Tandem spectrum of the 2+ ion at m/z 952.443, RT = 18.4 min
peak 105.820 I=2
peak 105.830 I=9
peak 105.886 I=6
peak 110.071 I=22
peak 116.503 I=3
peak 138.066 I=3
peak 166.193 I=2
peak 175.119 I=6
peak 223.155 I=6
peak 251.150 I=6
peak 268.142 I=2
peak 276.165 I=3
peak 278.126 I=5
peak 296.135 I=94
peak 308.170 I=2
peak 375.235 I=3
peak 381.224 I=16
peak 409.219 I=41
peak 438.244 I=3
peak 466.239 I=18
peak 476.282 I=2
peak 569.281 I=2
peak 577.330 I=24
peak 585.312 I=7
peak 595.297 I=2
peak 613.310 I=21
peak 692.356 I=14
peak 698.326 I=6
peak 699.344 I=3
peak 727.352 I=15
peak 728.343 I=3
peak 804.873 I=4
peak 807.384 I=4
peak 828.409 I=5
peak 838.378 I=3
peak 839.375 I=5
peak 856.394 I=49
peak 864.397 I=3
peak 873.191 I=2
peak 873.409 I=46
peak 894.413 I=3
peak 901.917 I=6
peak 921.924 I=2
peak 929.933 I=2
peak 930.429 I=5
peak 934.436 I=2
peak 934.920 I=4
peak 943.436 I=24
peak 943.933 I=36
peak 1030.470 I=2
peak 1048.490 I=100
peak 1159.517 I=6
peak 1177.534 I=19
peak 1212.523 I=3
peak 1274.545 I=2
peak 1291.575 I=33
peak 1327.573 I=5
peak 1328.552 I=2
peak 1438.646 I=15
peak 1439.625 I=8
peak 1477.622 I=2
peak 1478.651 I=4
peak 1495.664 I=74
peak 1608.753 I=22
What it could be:
1) TGHIGFNEPGSDDTTVTR	99%
Formula: C79H122N24O31 | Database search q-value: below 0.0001 | Taxon: Akkermansia muciniphila | Precursor neutral mass: 1902.871 Da
Assigned peaks:
175.119 y1
276.165 y2
375.235 y3
476.282 y4
577.330 y5
692.356 y6
807.384 y7
894.413 y8
1048.490 y10
1177.534 y11
1291.575 y12
1438.646 y13
1495.664 y14
1608.753 y15
804.873 y15(2+)
873.409 y16(2+)
901.917 y17(2+)
296.135 b3
409.219 b4
466.239 b5
613.310 b6
727.352 b7
856.394 b8
1212.523 b12
1030.470 y10-H2O
1159.517 y11-H2O
1274.545 y12-NH3
1478.651 y14-NH3
864.397 y16-H2O(2+)
278.126 b3-H2O
595.297 b6-H2O
838.378 b8-H2O
839.375 b8-NH3
268.142 a3
381.224 a4
438.244 a5
585.312 a6
943.436 p-H2O(2+)
943.933 p-NH3(2+)
223.155 int HI-CO
251.150 int HI
308.170 int GHI
110.071 immonium H

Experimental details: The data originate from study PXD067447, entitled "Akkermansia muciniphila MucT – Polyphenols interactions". Sample organism: Akkermansia muciniphila ATCC BAA-835. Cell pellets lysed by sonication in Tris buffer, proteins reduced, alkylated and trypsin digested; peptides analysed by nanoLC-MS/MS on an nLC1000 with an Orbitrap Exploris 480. The proteins had been digested by trypsin. Acquisition: HCD on Orbitrap Exploris 480.